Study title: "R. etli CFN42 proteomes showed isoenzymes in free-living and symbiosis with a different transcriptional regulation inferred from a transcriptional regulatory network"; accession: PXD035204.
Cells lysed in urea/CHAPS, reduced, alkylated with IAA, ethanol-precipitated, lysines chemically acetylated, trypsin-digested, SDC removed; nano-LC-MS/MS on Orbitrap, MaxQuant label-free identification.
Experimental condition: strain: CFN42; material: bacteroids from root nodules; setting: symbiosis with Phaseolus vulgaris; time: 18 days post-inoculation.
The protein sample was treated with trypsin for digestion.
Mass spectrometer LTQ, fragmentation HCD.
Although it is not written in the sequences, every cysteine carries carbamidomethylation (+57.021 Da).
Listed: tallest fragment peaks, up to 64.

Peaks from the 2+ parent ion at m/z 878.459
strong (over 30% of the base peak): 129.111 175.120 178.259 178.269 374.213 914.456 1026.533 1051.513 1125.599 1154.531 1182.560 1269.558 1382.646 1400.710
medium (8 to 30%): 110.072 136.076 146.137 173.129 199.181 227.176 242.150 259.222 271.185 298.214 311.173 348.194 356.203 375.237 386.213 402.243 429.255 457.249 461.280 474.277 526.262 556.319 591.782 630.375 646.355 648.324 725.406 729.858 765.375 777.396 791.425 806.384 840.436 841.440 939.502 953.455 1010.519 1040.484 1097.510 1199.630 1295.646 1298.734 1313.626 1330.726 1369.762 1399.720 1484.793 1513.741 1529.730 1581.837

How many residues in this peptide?
The peptide is 15 residues long.

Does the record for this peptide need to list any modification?
No modification to report.

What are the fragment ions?
y1 +R (175.120), y6 (646.355), y7 +M (777.396), y8 +H (914.456), y9 +H (1051.513), y9(2+) (526.262), y10 +M (1182.560), y10(2+) (591.782), y11 +L (1295.646), y11(2+) (648.324), y12(2+) +Y (729.858), y13 +A (1529.730), y13(2+) (765.375), b2 +LL (227.176), b3 +A (298.214), b4 +Y (461.280), a2 (199.181), internal-LAY (348.194), Imm-H (110.072), Imm-Y (136.076)

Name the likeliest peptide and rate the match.
LLAYLMHHMGEVVSR (confidence 99%)

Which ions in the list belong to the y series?
y1, y6, y7, y8, y9, y10, y11, y12 and y13.

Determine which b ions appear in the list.
b2, b3 and b4.